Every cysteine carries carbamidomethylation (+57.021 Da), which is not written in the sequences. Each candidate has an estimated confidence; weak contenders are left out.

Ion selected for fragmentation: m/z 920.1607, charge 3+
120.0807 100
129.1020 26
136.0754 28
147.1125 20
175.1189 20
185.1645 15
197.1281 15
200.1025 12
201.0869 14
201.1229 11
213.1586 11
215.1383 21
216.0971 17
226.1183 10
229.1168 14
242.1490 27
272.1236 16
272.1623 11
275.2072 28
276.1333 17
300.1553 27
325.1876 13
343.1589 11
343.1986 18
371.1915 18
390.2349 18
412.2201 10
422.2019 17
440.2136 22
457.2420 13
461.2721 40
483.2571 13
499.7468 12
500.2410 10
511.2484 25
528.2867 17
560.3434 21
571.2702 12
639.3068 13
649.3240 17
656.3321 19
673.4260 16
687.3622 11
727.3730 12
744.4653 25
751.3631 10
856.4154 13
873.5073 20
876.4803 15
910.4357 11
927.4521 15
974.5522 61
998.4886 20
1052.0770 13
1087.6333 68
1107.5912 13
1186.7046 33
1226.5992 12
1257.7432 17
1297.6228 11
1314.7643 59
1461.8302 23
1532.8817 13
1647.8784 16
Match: AGLTNAQAEAALDAFGAVITEALVADKK (99%)
Calculated monoisotopic mass: 2757.4549 Da
Explained intensity: 86%
Backbone bonds with an ion: 25 of 27
Identified fragments:
- 120.0807: Imm-F
- 129.1020: y1-H2O
- 147.1125: y1
- 185.1645: int(VI-CO)
- 197.1281: int(LT-H2O)
- 200.1025: int(AQ)
- 201.0869: int(AE)
- 201.1229: int(LD-CO)
- 213.1586: int(VI)
- 215.1383: int(LT)
- 216.0971: int(TN)
- 229.1168: int(LD)
- 242.1490: b3
- 272.1236: int(AEA)
- 272.1623: y5-NH3^2+
- 275.2072: y2
- 276.1333: int(AFG)
- 300.1553: int(ALD)
- 325.1876: b4-H2O
- 343.1589: int(AEAA)
- 343.1986: b4
- 371.1915: int(AALD)
- 390.2349: y3
- 440.2136: b5-NH3
- 457.2420: b5
- 461.2721: y4
- 511.2484: b6-NH3
- 528.2867: b6
- 560.3434: y5
- 639.3068: b7-NH3
- 656.3321: b7
- 673.4260: y6
- 727.3730: b8
- 744.4653: y7
- 856.4154: b9
- 873.5073: y8
- 910.4357: b10-NH3
- 927.4521: b10
- 974.5522: y9
- 998.4886: b11
- 1052.0770: y21^2+
- 1087.6333: y10
- 1107.5912: y22-NH3^2+
- 1186.7046: y11
- 1226.5992: b13
- 1257.7432: y12
- 1297.6228: b14
- 1314.7643: y13
- 1461.8302: y14
- 1532.8817: y15
- 1647.8784: y16

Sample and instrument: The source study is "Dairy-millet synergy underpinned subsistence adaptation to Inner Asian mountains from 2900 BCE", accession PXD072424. Experimental condition: organism: Homo sapiens; material: dental calculus; extract: EDTA demineralization, FASP tryptic digest. The enzyme used for digestion was trypsin. Acquired on Q Exactive HF.